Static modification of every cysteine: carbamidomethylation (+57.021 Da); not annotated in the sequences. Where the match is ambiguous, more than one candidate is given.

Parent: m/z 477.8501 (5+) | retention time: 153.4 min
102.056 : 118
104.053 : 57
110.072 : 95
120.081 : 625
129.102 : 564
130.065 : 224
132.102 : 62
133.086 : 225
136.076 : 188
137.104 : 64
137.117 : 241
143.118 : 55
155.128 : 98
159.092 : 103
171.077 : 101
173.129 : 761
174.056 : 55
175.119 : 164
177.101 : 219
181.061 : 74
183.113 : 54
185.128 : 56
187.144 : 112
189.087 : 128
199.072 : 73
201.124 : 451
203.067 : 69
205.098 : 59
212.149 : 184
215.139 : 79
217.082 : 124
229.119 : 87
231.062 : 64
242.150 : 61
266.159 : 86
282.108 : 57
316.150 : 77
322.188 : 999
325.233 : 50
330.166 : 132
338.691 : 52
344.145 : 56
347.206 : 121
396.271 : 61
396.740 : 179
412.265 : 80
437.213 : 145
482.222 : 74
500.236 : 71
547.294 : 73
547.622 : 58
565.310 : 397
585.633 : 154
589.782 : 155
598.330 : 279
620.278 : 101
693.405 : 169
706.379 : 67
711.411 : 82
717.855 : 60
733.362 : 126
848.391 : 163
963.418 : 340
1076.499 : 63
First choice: SIESTLDDLFRNSDVKKDFR
Estimated confidence: 99%
Formula: C103H165N29O36 | Calculated monoisotopic mass: 2384.1972 Da | Precursor error: +7.1 ppm | From protein: Agrin (AGRN, O00468) | Position in protein: 1168-1187 | Species: Homo sapiens | Neutral mass: 2384.214 Da | Residues the ladder does not order: S1-I2, S4-L6, D8-L9, F10-D14
Ion assignments: 102.056 -> Imm-E, 120.081 -> Imm-F, 171.077 -> internal-ST-18, 173.129 -> a2, 175.119 -> y1, 183.113 -> b2-18, 187.144 -> internal-TL-28, 189.087 -> internal-ST, 199.072 -> internal-ES-18, 201.124 -> b2, 203.067 -> internal-SD, 215.139 -> internal-TL, 217.082 -> internal-ES, 229.119 -> internal-LD, 231.062 -> internal-DD, 322.188 -> y2, 330.166 -> b3, 338.691 -> y5-17^2, 344.145 -> internal-LDD, 347.206 -> y5^2, 396.740 -> y6^2, 437.213 -> y3, 500.236 -> b5-18, 547.294 -> y13^3, 565.310 -> y4, 585.633 -> y14^3, 693.405 -> y5, 706.379 -> y11^2

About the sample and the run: The biological material was derived from Homo sapiens. The sample was digested using trypsin. Ions fragmented via HCD.